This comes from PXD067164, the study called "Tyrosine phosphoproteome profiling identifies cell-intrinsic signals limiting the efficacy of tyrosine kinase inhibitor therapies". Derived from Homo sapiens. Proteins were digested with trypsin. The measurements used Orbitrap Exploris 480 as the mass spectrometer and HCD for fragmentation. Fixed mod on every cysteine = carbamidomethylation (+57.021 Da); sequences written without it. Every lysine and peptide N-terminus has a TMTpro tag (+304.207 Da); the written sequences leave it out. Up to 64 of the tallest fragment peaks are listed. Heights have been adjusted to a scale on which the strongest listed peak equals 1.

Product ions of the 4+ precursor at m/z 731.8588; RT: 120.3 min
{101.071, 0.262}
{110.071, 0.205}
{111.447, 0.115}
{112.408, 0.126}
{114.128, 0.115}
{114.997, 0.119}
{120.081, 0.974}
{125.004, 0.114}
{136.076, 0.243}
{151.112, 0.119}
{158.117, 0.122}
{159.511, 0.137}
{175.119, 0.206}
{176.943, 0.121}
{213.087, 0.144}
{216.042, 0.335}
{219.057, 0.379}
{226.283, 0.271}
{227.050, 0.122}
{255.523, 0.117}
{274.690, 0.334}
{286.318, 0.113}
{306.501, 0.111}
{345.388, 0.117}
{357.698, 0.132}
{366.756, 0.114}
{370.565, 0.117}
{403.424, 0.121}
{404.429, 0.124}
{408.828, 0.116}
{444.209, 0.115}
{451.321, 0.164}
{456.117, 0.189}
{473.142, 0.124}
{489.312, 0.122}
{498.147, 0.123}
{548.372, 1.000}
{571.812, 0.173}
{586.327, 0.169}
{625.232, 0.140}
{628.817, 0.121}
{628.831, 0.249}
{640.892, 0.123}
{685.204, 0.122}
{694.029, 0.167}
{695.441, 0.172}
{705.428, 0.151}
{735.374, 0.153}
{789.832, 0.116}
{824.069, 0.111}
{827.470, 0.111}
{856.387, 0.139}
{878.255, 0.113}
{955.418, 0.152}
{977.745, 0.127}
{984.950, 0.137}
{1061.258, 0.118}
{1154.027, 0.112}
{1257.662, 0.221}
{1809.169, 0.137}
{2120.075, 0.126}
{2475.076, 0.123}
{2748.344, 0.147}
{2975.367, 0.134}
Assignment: GSHQISLDNPDY(ph)QQDFFPK [almost certain]
Modified residues: phosphorylation on Y12
Monoisotopic mass: 2923.4039 Da
Mass error: +0.8 ppm
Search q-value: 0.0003
Taxon: Homo sapiens
Neutral mass: 2923.406 Da
What each peak is: 101.071: imm(Q), 110.071: imm(H), 120.081: imm(F), 136.076: imm(Y), 216.042: imm(Y(ph)), 274.690: y2++, 357.698: b4++, 451.321: y1, 456.117: internal PDY(ph), 548.372: y2, 571.812: b8++, 586.327: b3, 628.831: b9++, 695.441: y3, 827.470: b5, 856.387: b12++